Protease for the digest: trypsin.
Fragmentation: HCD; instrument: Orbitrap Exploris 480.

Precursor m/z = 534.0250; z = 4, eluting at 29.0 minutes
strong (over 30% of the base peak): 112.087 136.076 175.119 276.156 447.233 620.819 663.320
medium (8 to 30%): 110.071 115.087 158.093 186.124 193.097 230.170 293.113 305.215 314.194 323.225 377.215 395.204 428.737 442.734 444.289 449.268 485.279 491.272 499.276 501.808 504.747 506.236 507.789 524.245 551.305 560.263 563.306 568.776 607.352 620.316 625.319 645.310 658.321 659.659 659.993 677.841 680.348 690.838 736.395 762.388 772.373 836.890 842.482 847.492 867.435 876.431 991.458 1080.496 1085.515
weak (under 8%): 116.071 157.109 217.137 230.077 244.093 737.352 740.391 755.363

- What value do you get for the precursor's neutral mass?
  Subtract 1.00728 from the m/z and multiply the result by 4: 2132.071 Da.

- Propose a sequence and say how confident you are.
  1. (tmtpro)-RYEMLQDNVEGYRR (99%)

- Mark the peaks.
  Imm-R-NH3 112.09; Imm-Y 136.08; y1-H2O 157.11; y1-NH3 158.09; y1 175.12; int(DN) 230.08; int(QD) 244.09; y4 2+ 276.16; int(YE) 293.11; cleaved tag 305.22; y2-NH3 314.19; b3 2+ 377.22; b4 2+ 442.73; y7 2+ 447.23; b5 2+ 499.28; y8 2+ 504.75; int(EGYR) 506.24; y4 551.31; y9-NH3 2+ 560.26; b6 2+ 563.31; y9 2+ 568.78; b2-NH3 607.35; b7 2+ 620.82; y10 2+ 625.32; y5-NH3 663.32; b8 2+ 677.84; y5 680.35; y11 2+ 690.84; b3-NH3 736.40; y12 2+ 755.36; y6-NH3 762.39; y13 2+ 836.89; b4-NH3 867.44; y7-NH3 876.43; y8-NH3 991.46

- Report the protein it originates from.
  Nucleoprotein TPR (TPR, P12270), residues 724 to 737.

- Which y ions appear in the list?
  y1, y4, y5, y7, y8, y9, y10, y11, y12 and y13.